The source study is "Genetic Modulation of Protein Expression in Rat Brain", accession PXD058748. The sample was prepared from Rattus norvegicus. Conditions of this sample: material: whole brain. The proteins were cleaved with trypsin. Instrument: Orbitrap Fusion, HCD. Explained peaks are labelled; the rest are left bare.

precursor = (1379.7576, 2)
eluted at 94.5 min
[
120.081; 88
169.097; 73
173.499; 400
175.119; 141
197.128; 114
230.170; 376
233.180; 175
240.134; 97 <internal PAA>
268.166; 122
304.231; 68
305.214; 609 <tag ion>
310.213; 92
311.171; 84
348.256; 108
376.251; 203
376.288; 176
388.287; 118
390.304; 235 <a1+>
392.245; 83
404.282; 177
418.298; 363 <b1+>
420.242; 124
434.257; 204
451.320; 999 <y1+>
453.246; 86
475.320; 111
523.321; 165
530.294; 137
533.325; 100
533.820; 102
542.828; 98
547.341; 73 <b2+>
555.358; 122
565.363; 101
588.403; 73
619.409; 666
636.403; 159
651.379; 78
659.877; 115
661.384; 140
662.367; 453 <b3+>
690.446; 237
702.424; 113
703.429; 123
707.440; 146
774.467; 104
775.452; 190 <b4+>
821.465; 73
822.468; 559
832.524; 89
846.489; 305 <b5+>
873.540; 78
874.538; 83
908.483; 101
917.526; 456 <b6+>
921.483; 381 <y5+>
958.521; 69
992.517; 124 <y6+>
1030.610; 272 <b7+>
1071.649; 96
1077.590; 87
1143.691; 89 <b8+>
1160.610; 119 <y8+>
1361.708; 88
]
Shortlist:
  [TMTpro]-IEDLAAILPTEQPAAPEEDK[TMTpro]: 99%
Calculated mass: 2757.4933 Da; From protein: (E3-independent) E2 ubiquitin-conjugating enzyme (Ube2o, A0A8I6A0W6); Location: 753-772; Observed mass: 2757.501 Da